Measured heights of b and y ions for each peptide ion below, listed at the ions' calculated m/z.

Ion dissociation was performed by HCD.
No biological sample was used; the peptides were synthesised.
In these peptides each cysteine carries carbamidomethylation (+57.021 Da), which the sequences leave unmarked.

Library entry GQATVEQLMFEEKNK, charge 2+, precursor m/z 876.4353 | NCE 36
mass=147.113, height=70 <y1>
mass=186.087, height=999 <b2>
mass=257.124, height=420 <b3>
mass=261.156, height=350 <y2>
mass=358.172, height=190 <b4>
mass=389.251, height=290 <y3>
mass=457.241, height=30 <b5>
mass=518.293, height=330 <y4>
mass=586.283, height=20 <b6>
mass=647.336, height=250 <y5>
mass=648.319, height=100 <y10^2>
mass=748.377, height=20 <y12^2>
mass=794.404, height=430 <y6>
mass=925.445, height=380 <y7>
mass=1038.529, height=270 <y8>
mass=1166.587, height=120 <y9>
mass=1295.630, height=270 <y10>
mass=1394.698, height=90 <y11>
mass=1495.746, height=30 <y12>

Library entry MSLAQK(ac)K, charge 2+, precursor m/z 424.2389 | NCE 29
mass=147.113, height=40 <y1>
mass=219.080, height=300 <b2>
mass=315.203, height=70 <y5^2>
mass=317.218, height=440 <y2>
mass=332.164, height=50 <b3>
mass=445.277, height=210 <y3>
mass=516.314, height=819 <y4>
mass=629.398, height=609 <y5>
mass=716.430, height=999 <y6>

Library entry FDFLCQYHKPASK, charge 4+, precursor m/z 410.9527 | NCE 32
mass=147.113, height=270 <y1>
mass=201.621, height=20 <y4^2>
mass=234.145, height=330 <y2>
mass=263.103, height=569 <b2>
mass=305.182, height=130 <y3>
mass=334.198, height=140 <y6^2>
mass=402.235, height=999 <y4>
mass=410.171, height=150 <b3>
mass=415.730, height=80 <y7^2>
mass=479.759, height=20 <y8^2>
mass=530.330, height=350 <y5>
mass=559.774, height=599 <y9^2>
mass=616.316, height=400 <y10^2>
mass=667.389, height=200 <y6>
mass=830.452, height=200 <y7>
mass=958.510, height=70 <y8>

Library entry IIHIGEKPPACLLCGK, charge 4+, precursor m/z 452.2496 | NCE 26
mass=147.113, height=30 <y1>
mass=204.134, height=100 <y2>
mass=227.175, height=30 <b2>
mass=239.128, height=50 <y4^2>
mass=295.670, height=40 <y5^2>
mass=329.199, height=40 <b9^3>
mass=352.878, height=60 <b10^3>
mass=364.165, height=470 <y3>
mass=364.234, height=310 <b3>
mass=375.685, height=50 <y6^2>
mass=406.222, height=90 <b11^3>
mass=444.769, height=60 <b8^2>
mass=477.249, height=729 <y4>
mass=477.318, height=70 <b4>
mass=493.295, height=20 <b9^2>
mass=508.257, height=120 <y9^2>
mass=527.274, height=400 <y14^3>
mass=528.814, height=410 <b10^2>
mass=534.340, height=20 <b5>
mass=564.969, height=999 <y15^3>
mass=572.304, height=30 <y10^2>
mass=590.333, height=350 <y5>
mass=608.829, height=549 <b11^2>
mass=636.826, height=20 <y11^2>
mass=663.382, height=50 <b6>
mass=665.336, height=210 <y12^2>
mass=665.371, height=90 <b12^2>
mass=721.878, height=390 <y13^2>
mass=750.364, height=110 <y6>
mass=821.401, height=20 <y7>
mass=918.454, height=30 <y8>
mass=1015.506, height=110 <y9>

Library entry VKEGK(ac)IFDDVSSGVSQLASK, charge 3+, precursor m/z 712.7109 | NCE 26
mass=147.113, height=40 <y1>
mass=228.171, height=70 <b2>
mass=234.145, height=110 <y2>
mass=305.182, height=110 <y3>
mass=349.216, height=10 <b6^2>
mass=357.213, height=10 <b3>
mass=366.716, height=20 <y7^2>
mass=418.266, height=110 <y4>
mass=438.743, height=70 <y9^2>
mass=480.263, height=50 <b8^2>
mass=482.259, height=120 <y10^2>
mass=537.777, height=300 <b9^2>
mass=546.325, height=80 <y5>
mass=584.340, height=80 <b5>
mass=587.311, height=70 <b10^2>
mass=630.827, height=120 <b11^2>
mass=633.357, height=629 <y6>
mass=674.343, height=40 <b12^2>
mass=697.424, height=190 <b6>
mass=702.854, height=50 <b13^2>
mass=732.425, height=200 <y7>
mass=789.446, height=599 <y8>
mass=844.493, height=50 <b7>
mass=876.479, height=559 <y9>
mass=916.475, height=20 <b17^2>
mass=951.994, height=10 <b18^2>
mass=954.981, height=10 <y18^2>
mass=959.520, height=70 <b8>
mass=963.511, height=999 <y10>
mass=1062.579, height=40 <y11>
mass=1074.547, height=490 <b9>
mass=1173.615, height=250 <b10>
mass=1177.606, height=40 <y12>
mass=1260.647, height=70 <b11>
mass=1292.633, height=50 <y13>
mass=1404.701, height=40 <b13>

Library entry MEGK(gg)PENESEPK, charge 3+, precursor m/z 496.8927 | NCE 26
mass=147.113, height=20 <y1>
mass=244.166, height=450 <y2>
mass=261.090, height=440 <b2>
mass=280.628, height=60 <b4^2>
mass=318.112, height=40 <b3>
mass=329.155, height=30 <b5^2>
mass=352.167, height=30 <y6^2>
mass=373.208, height=30 <y3>
mass=393.676, height=80 <b6^2>
mass=450.698, height=30 <b7^2>
mass=460.240, height=290 <y4>
mass=465.214, height=500 <y8^2>
mass=515.219, height=40 <b8^2>
mass=560.250, height=240 <b4>
mass=586.283, height=100 <y9^2>
mass=589.283, height=180 <y5>
mass=614.794, height=500 <y10^2>
mass=623.256, height=20 <b10^2>
mass=657.302, height=10 <b5>
mass=679.315, height=400 <y11^2>
mass=703.326, height=310 <y6>
mass=786.345, height=40 <b6>
mass=832.368, height=70 <y7>
mass=929.421, height=999 <y8>

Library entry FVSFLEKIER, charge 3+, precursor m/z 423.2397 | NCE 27
mass=175.119, height=40 <y1>
mass=247.144, height=70 <b2>
mass=273.174, height=20 <y4^2>
mass=304.162, height=30 <y2>
mass=334.176, height=20 <b3>
mass=337.695, height=10 <y5^2>
mass=394.237, height=150 <y6^2>
mass=417.246, height=90 <y3>
mass=467.771, height=140 <y7^2>
mass=511.287, height=999 <y8^2>
mass=545.341, height=140 <y4>
mass=560.822, height=280 <y9^2>
mass=674.383, height=180 <y5>
mass=787.467, height=160 <y6>
mass=934.536, height=20 <y7>
mass=1021.568, height=10 <y8>

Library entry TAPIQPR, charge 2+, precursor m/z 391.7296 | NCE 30
mass=173.092, height=200 <b2>
mass=175.119, height=190 <y1>
mass=257.161, height=10 <y4^2>
mass=272.172, height=270 <y2>
mass=305.687, height=839 <y5^2>
mass=400.230, height=769 <y3>
mass=513.314, height=589 <y4>
mass=610.367, height=999 <y5>

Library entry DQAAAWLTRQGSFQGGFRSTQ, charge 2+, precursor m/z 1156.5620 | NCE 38
mass=147.076, height=400 <y1>
mass=244.093, height=999 <b2>
mass=248.124, height=143 <y2>
mass=315.130, height=970 <b3>
mass=386.167, height=599 <b4>
mass=457.204, height=400 <b5>
mass=491.257, height=86 <y4>
mass=643.283, height=171 <b6>
mass=752.369, height=143 <y7>
mass=778.882, height=86 <y14^2>
mass=835.424, height=86 <y15^2>
mass=880.427, height=114 <y8>
mass=989.488, height=143 <b18^2>
mass=1013.516, height=86 <b9>
mass=1027.496, height=86 <y9>
mass=1035.019, height=228 <y19^2>
mass=1083.527, height=86 <b20^2>
mass=1099.048, height=970 <y20^2>
mass=1114.528, height=114 <y10>
mass=1171.549, height=257 <y11>
mass=1299.608, height=114 <y12>